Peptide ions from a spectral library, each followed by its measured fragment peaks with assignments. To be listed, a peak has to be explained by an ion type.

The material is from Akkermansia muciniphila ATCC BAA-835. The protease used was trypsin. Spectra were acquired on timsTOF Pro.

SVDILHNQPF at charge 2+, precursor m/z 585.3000
251.150	85 int LH
263.139	852 y2
302.134	202 b3
387.224	83 a4
391.197	52 y3
415.215	131 b4
454.237	133 b8++
479.258	144 int DILH
502.760	58 b9++
528.300	39 b5
625.268	70 y5-NH3
642.293	401 y5
665.361	163 b6
755.382	243 y6
779.403	301 b7
851.435	39 y7-NH3
868.463	182 y7
879.460	159 a8
890.427	192 b8-NH3
907.459	1000 b8
966.462	320 y8-NH3
983.490	472 y8
ID confidence: 99%

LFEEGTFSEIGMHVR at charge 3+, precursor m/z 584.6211
263.137	258 y4-NH3++
274.188	313 y2
316.113	396 int EEG
390.199	381 b3
519.251	420 b4
542.280	468 y4
588.796	402 y10++
599.300	1000 y5
617.302	383 y11++
712.387	422 y6
737.337	225 y13-H2O++
841.419	225 y7
1491.685	245 y13
ID confidence: 90%

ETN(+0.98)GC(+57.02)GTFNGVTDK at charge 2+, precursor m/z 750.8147
231.096	33 b2
244.130	31 y2-H2O
363.188	245 y3
519.275	225 y5
545.165	101 b5-H2O
549.745	70 y10++
569.250	40 y11-H2O++
602.181	33 b6-H2O
633.316	198 y6
686.292	49 y13++
686.793	51 y13++ M+1
687.292	80 y13++ M+2
703.231	59 b7-H2O
763.352	42 y7-NH3
780.384	245 y7
868.309	30 b8
881.432	47 y8
938.455	284 y9
1098.480	44 y10
1270.537	375 y12
1500.622	1000 parent
ID confidence: 98%

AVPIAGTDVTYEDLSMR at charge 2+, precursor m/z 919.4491
268.167	11 b3
282.180	21 int PIA
393.190	26 y3
440.250	35 int PIAGT
452.283	80 b5
506.272	20 y4
509.306	36 b6
610.360	16 b7
621.298	13 y5
725.379	32 b8
729.336	14 y13++
750.341	26 y6
824.439	11 b9
825.404	23 y15-H2O++
825.881	21 y15-NH3++
1014.452	42 y8
1113.526	17 y9
1228.548	17 y10
1457.664	16 y13
1667.789	1000 y15
ID confidence: 99%

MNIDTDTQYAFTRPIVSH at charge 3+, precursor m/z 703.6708
243.110	37 y2
246.090	229 b2
359.173	118 b3
433.156	30 int DTDT
457.172	51 b4-NH3
474.200	104 b4
552.312	94 y5
558.220	36 b5-NH3
575.253	35 b5
595.818	60 y10++
650.840	24 y11-H2O++
659.844	40 y11++
708.414	53 y6
774.292	18 b7-NH3
809.404	38 y14-H2O++
809.454	33 y7
956.532	69 y8
1027.571	49 y9
1190.629	31 y10
1318.690	73 y11
1419.736	253 y12
1534.761	359 y13
1618.795	78 y14-NH3
1635.807	523 y14
1732.818	111 y15-H2O
1750.834	1000 y15
1845.900	108 y16-H2O
1863.919	713 y16
1959.933	51 y17-H2O
1960.933	88 y17-NH3
1977.966	298 y17
2109.001	778 parent
ID confidence: 99%